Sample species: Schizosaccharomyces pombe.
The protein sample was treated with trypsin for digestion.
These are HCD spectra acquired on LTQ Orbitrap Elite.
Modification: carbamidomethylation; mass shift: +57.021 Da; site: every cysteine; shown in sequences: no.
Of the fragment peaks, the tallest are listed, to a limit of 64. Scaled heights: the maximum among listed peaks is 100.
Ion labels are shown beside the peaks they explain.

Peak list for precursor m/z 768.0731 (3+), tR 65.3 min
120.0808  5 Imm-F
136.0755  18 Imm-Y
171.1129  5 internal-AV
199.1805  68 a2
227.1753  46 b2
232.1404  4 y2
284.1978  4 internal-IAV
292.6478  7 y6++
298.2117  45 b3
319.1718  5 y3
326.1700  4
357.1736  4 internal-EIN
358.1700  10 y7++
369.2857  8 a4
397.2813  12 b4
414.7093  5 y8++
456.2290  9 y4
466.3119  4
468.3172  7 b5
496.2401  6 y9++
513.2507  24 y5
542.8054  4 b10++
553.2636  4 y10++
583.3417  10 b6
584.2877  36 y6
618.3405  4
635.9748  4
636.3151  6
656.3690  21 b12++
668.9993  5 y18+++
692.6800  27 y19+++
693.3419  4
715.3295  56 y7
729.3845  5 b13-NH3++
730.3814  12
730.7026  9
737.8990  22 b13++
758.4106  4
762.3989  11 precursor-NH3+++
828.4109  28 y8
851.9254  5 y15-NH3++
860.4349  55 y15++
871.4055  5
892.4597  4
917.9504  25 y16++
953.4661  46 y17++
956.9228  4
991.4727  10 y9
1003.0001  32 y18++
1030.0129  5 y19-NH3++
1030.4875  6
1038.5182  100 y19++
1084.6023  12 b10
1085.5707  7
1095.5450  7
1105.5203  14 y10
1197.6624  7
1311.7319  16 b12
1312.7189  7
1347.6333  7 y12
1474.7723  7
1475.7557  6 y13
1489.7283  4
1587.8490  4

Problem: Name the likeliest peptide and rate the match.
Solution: LIAVADPFKEINYLMAGHSGR
Estimated confidence: 0.99
Not ruled out: none